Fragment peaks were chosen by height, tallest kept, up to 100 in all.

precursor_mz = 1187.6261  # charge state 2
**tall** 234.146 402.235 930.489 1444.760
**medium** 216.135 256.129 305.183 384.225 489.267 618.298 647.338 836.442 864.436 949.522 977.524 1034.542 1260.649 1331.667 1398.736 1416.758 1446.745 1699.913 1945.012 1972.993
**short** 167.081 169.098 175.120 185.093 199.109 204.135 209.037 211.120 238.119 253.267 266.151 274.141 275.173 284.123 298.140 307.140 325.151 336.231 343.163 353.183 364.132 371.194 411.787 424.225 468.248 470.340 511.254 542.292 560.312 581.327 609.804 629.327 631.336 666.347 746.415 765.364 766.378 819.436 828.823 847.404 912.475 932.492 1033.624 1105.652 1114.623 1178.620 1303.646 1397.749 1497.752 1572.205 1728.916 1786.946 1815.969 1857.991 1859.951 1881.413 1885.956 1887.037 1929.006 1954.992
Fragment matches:
ion	m/z
y2+ +SK	234.146
y3+ +A	305.183
y4+ +P	402.235
y5+ +S	489.267
y6+ +A	560.312
y7+ +S	647.338
y8+ +V	746.415
y10+ +PS	930.489
y12+ +AL	1114.623
y15+ +GPE	1397.749
b5+	618.298
b6+ +F	765.364
b7+ +V	864.436
b8+ +L	977.524
b9+ +G	1034.542
b11+ +PE	1260.649
b12+ +A	1331.667
b12++	666.347
b13+ +L	1444.760
b18+	1885.956
b19+ +S	1972.993
y2-H2O+	216.135
y4-H2O+	384.225
y6-H2O+	542.292
y7-H2O+	629.327
y10-H2O+	912.475
b2-NH3+	211.120
b7-NH3+	847.404
b19-H2O+	1954.992
a7+	836.442
a8+	949.522
a13+	1416.758
a18+	1857.991
a19+	1945.012
p-H2O++	1178.620
PS-H2O internal	167.081
PA internal	169.098
PS internal	185.093
ASP-H2O internal	238.119
ASP internal	256.129
SVS internal	274.141
GPE internal	284.123
PEA internal	298.140
SASP internal	343.163
PSVS internal	371.194
Candidate: ARFNEFVLGPEALPSVSASPASK (0.99)
Mass error: +2.0 ppm
Explained intensity: 78%
Protein: Lipoprotein (NITMOv2_3791, A0A0K2GGW7)
Observed mass: 2373.238 Da
Order not fixed by the main ion series: A1-E5, P10-E11, P14-S15, S22-K23

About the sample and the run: Sample organism: Nitrospira moscoviensis. Sample conditions: strain: M-1; genome: NZ_CP011801.1; material: cells; medium: NOB mineral salts medium with nitrite; setting: membrane bioreactor, steady state; extract: membrane protein fraction (DDM solubilised). Digestion of the proteins employed trypsin. MS/MS acquired on Q Exactive.